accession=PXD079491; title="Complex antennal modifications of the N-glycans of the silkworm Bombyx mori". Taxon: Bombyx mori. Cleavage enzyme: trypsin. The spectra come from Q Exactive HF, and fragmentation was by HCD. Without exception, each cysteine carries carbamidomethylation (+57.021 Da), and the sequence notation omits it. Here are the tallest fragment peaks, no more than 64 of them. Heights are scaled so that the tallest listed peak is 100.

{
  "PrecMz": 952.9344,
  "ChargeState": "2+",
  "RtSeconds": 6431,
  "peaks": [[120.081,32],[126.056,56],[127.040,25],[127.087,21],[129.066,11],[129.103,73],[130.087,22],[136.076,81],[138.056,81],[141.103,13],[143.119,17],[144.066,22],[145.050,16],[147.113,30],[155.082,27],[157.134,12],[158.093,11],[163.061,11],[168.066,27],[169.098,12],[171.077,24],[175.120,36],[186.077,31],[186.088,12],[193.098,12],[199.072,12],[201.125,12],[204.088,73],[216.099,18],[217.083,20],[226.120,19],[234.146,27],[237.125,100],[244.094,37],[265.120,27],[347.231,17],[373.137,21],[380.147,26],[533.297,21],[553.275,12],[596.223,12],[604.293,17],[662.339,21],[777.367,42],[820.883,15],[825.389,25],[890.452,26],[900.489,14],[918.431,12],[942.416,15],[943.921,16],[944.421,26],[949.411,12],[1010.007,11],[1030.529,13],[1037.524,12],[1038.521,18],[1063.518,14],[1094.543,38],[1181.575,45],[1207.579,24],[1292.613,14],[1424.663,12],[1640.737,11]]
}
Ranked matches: {"TYDTDQSGFIDEGELSK": "99%"}
Modified residues: none | Formula: C81H121N19O34 | Monoisotopic mass: 1903.8323 Da | Precursor mass error: +11.5 ppm | Intensity explained: 51% | Backbone bonds with an ion: 14 of 16 | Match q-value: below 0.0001 | Residues whose order the peaks leave open: T1-Y2, G13-E14
Marked peaks:
| m/z | ion |
|---|---|
| 120.081 | imm(F) |
| 129.103 | y1-H2O |
| 130.087 | y1-NH3 |
| 136.076 | imm(Y) |
| 147.113 | y1 |
| 199.072 | DT-H2O internal |
| 201.125 | LS internal |
| 216.099 | QS internal |
| 217.083 | DT internal |
| 234.146 | y2 |
| 237.125 | a2 |
| 244.094 | DQ internal |
| 265.120 | b2 |
| 347.231 | y3 |
| 380.147 | b3 |
| 533.297 | y5 |
| 596.223 | b5 |
| 662.339 | y6 |
| 777.367 | y7 |
| 890.452 | y8 |
| 943.921 | precursor-H2O²⁺ |
| 944.421 | precursor-NH3²⁺ |
| 1037.524 | y9 |
| 1094.543 | y10 |
| 1181.575 | y11 |
| 1292.613 | y12-NH3 |
| 1424.663 | y13 |
| 1640.737 | y15 |